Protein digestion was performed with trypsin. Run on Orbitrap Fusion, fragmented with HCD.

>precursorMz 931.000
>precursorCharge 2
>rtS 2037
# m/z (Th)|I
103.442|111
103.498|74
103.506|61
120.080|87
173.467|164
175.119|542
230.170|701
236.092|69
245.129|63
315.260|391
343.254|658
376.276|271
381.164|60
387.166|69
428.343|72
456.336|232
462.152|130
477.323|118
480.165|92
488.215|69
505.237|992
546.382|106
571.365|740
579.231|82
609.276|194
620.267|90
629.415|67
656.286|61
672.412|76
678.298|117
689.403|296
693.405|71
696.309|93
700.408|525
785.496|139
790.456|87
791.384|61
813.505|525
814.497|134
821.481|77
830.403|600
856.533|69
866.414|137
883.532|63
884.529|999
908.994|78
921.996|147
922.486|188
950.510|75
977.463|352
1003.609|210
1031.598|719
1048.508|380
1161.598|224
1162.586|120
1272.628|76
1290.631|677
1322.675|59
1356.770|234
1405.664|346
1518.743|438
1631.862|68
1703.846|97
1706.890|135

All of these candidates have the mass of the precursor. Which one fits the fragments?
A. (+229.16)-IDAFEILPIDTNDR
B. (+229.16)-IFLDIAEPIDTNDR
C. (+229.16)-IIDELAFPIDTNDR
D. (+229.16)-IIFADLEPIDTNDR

The answer is (+229.16)-IIDELAFPIDTNDR, option C.

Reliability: very high
Fragment assignments:
- y1, 175.119
- y4, 505.237
- y5, 620.267
- y7, 830.403
- y8, 977.463
- y9, 1048.508
- y10, 1161.598
- y11, 1290.631
- y12, 1405.664
- y13, 1518.743
- b1, 343.254
- b2, 456.336
- b3, 571.365
- b4, 700.408
- b6, 884.529
- b7, 1031.598
- b10, 1356.770
- y3-NH3, 387.166
- y4-NH3, 488.215
- y11-H2O, 1272.628
- a1, 315.260
- a2, 428.343
- a4, 672.412
- a6, 856.533
- a7, 1003.609
- prec-H2O++, 921.996
- prec-NH3++, 922.486
- FP internal, 245.129
- PIDTND internal, 656.286
- Imm-F, 120.080
- intact tag, 230.170